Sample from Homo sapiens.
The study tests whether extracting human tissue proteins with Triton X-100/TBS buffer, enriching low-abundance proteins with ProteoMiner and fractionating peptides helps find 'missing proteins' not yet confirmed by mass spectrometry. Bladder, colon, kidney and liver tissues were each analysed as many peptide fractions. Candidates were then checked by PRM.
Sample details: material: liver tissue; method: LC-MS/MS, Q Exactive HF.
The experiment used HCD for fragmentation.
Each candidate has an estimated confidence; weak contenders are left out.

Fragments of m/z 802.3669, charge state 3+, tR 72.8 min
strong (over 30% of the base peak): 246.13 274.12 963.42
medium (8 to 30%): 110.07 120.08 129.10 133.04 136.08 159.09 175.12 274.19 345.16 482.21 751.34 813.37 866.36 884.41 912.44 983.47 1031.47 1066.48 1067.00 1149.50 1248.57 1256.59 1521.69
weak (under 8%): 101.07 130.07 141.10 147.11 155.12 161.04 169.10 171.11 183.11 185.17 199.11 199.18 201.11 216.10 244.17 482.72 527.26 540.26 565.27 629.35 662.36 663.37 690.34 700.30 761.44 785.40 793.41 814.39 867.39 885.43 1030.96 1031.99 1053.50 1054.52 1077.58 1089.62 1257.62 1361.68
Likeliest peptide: C[Carbamidomethyl]IAPTGFHC[Carbamidomethyl]LVWPDGEMSTAR
Estimated confidence: 99%
Runners-up: -
Modified residues: carbamidomethylation on C1 and carbamidomethylation on C9
Chemical formula: C104H157N29O31S3
Theoretical neutral mass: 2404.0762 Da
Precursor error: +1.1 ppm
Explained intensity: 67%
Cleavages seen: 11 of 20
From protein: 2-Hydroxyacid oxidase 2 (HAO2, Q9NYQ3)
Protein positions: 74-94
Observed mass: 2404.079 Da
Order not fixed by the main ion series: C1-I2, P4-H8, G15-E16, M17-A20
Fragment annotation: y1 (175.12) | y5 (565.27) | y7 (751.34) | y8 (866.36) | y9 (963.42) | y9^2 (482.21) | y10 (1149.50) | y11 (1248.57) | y12 (1361.68) | y13 (1521.69) | y18^2 (1030.96) | y19^2 (1066.48) | b2 (274.12) | b3 (345.16) | b8 (884.41) | b11 (1256.59) | a1 (133.04) | a2 (246.13) | int AP-CO (141.10) | int AP (169.10) | int PT-CO (171.11) | int PT (199.11) | Imm-H (110.07) | Imm-F (120.08) | Imm-W (159.09) | y18^2 iso1 (1031.47)